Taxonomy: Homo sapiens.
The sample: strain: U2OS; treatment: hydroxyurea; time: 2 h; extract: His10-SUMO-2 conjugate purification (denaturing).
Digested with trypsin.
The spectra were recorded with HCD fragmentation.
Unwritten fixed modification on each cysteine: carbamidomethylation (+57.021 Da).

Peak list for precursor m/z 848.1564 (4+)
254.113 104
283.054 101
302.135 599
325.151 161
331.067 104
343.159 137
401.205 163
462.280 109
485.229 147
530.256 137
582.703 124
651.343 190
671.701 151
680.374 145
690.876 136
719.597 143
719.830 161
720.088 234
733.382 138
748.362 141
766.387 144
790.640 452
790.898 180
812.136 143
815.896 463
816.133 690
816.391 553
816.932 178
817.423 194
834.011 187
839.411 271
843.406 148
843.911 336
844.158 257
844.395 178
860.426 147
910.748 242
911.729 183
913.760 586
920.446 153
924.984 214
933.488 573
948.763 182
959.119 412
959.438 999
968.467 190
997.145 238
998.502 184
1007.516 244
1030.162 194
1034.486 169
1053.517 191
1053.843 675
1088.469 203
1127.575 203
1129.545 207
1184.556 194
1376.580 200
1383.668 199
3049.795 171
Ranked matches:
* TEAVLHCEFCEFSSGYIQSIRRHYRDK selected as M+1 (confidence 90%)
Modifications: only the fixed ones | Elemental formula: C147H222N44O45S2 | Calculated mass: 3387.5877 Da | Source protein: Zinc finger protein 462 (ZNF462, Q96JM2) | Protein positions: 2187-2213 | Observed mass: 3388.596 Da (M+1 peak)
Peak labels: y15++ at 933.488; y16+++ +F at 671.701; y22+++ at 959.119; y25+++ +AVL at 1053.517; b3 +TEA at 302.135; b4 +V at 401.205; b6 +LH at 651.343; b11 at 1376.580; y15-NH3++ at 924.984; y16-NH3++ at 998.502; precursor-H2O++++ at 843.406; y25+++ isotope at 1053.843